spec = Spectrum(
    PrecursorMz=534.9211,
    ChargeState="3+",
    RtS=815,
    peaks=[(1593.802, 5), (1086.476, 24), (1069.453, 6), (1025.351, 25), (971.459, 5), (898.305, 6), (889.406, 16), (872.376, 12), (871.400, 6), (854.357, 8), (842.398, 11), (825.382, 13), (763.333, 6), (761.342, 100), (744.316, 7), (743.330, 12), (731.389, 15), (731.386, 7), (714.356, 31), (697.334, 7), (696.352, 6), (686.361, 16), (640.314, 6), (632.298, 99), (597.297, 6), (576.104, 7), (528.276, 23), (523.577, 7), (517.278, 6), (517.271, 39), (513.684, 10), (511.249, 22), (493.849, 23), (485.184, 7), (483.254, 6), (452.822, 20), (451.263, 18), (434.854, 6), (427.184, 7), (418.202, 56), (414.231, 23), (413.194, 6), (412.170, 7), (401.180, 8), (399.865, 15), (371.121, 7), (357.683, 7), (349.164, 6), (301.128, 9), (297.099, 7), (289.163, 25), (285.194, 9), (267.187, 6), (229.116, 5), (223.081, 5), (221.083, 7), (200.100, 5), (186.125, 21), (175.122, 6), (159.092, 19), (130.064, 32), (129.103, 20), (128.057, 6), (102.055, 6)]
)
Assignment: GKVENWQEDVENR
How sure: confident
Alternatives: nothing close
PTMs: none
Elemental formula: C67H103N21O25
Explained intensity: 67%
Bonds covered: 11 of 12
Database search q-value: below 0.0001
Residues whose order the peaks leave open: G1-K2
Peak assignments: 102.055 is immonium E, 159.092 is immonium W, 175.122 is y(1), 186.125 is b(2), 267.187 is b(3)-H2O, 285.194 is b(3), 289.163 is y(2), 301.128 is internal NW, 349.164 is b(6)-NH3++, 357.683 is b(6)++, 401.180 is y(3)-NH3, 413.194 is b(7)-NH3++, 414.231 is b(4), 418.202 is y(3), 511.249 is b(5)-NH3, 517.271 is y(4), 528.276 is b(5), 632.298 is y(5), 686.361 is a(6), 696.352 is b(6)-H2O, 697.334 is b(6)-NH3, 714.356 is b(6), 743.330 is y(6)-H2O, 744.316 is y(6)-NH3, 761.342 is y(6), 825.382 is b(7)-NH3, 871.400 is y(7)-H2O, 872.376 is y(7)-NH3, 889.406 is y(7), 971.459 is b(8), 1069.453 is b(9)-NH3, 1086.476 is b(9)

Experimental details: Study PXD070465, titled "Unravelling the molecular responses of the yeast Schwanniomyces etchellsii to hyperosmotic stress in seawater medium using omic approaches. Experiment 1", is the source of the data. Conditions of this sample: organism: Schwanniomyces etchellsii; strain: CECT 11406; material: yeast cells. The digest was prepared with trypsin. Acquisition was done on TripleTOF 6600+.